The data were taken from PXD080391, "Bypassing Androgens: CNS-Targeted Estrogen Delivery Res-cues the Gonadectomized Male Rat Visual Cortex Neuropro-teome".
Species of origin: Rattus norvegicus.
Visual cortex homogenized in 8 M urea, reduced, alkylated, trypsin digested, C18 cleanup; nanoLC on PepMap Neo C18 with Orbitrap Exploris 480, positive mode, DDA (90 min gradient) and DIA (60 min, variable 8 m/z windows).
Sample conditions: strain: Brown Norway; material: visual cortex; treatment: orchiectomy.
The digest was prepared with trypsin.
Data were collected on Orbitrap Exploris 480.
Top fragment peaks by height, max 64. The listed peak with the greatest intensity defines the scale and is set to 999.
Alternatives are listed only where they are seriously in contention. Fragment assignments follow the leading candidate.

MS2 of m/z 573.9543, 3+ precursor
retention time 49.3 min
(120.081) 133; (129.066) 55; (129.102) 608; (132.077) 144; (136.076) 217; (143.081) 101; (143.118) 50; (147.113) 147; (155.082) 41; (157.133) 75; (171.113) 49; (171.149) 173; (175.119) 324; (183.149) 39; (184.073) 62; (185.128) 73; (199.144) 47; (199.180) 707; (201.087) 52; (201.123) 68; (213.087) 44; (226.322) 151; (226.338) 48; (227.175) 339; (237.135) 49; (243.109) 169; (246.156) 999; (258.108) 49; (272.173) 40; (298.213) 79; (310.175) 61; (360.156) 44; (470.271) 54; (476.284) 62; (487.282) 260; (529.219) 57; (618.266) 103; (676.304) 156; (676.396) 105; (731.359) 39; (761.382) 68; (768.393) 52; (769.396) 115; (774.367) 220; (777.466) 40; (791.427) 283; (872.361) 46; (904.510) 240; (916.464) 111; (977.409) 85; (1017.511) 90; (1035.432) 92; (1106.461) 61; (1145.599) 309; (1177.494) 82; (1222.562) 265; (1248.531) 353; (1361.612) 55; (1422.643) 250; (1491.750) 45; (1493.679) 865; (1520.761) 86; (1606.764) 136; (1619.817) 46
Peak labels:
y1 +R	175.119
y2 +A	246.156
y5 +PC[+57.0215]D	618.266
y6 +R	774.367
y10	1222.562
y11^2+ +E	676.304
y12 +A	1422.643
y13 +A	1493.679
y14 +L	1606.764
b2 +LL	227.175
b3 +A	298.213
y7-17	872.361
y8-17	1035.432
a2	199.180
AA internal	143.081
GL-28 internal	143.118
LA-28 internal	157.133
GL internal	171.113
LA internal	185.128
AE internal	201.087
AEG internal	258.108
DRPC[+57.0215] internal	529.219
Y immonium	136.076
Putative peptide: LLAAEGLYDRPC[+57.0215]DAR (secure)
Modified residues: carbamidomethylation on C12
Formula: C73H118N22O24S
Monoisotopic mass: 1718.8410 Da
Explained intensity: 53%
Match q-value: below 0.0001
Protein's organism: Rattus norvegicus
Measured neutral mass: 1718.841 Da
Order not shown by the fragments: G6-D9, P11-D13